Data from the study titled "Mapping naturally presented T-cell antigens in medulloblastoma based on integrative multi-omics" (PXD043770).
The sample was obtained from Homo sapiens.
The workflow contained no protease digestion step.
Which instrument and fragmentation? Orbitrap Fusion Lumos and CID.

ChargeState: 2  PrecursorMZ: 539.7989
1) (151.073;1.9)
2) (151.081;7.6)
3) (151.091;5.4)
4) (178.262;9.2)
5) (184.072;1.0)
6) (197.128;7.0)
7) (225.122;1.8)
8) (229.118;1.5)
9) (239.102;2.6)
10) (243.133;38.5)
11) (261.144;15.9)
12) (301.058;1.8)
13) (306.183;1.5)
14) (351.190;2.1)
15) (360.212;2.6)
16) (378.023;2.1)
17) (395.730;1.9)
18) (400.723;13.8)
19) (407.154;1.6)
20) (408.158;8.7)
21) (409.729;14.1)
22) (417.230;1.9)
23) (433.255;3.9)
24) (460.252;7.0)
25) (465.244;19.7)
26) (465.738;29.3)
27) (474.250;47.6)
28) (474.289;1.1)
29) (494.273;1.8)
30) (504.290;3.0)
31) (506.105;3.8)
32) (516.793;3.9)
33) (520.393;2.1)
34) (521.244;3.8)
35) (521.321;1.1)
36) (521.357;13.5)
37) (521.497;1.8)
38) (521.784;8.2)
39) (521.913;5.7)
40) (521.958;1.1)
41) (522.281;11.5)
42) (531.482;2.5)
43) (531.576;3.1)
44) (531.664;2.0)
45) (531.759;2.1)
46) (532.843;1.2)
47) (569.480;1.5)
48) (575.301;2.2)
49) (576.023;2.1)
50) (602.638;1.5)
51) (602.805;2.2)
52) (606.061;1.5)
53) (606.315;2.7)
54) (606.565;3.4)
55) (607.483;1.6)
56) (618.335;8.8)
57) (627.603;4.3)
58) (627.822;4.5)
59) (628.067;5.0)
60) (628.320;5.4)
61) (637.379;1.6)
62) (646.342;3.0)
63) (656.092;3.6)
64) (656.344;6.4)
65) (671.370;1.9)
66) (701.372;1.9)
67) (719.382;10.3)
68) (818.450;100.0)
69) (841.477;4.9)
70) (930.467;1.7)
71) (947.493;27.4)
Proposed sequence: RYIANTVEL
Confidence: high
Formula: C48H79N13O15; Calculated mass: 1077.5819 Da; Error: +1.3 ppm; Matched intensity: 65%; Bonds covered: 6 of 8; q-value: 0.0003; Species: Homo sapiens; Observed mass: 1077.583 Da; Residues whose order the peaks leave open: R1-I3
Fragment annotation: 229.12 is VE internal | 243.13 is y2-H2O | 261.14 is y2 | 351.19 is b6-H2O^2+ | 360.21 is y3 | 400.72 is b7-H2O^2+ | 409.73 is b7^2+ | 433.26 is b3 | 465.24 is b8-H2O^2+ | 465.74 is b8-NH3^2+ | 474.25 is b8^2+ | 504.29 is b4 | 575.30 is y5 | 618.34 is b5 | 646.34 is y6 | 701.37 is b6-H2O | 719.38 is b6 | 818.45 is b7 | 930.47 is b8-NH3 | 947.49 is b8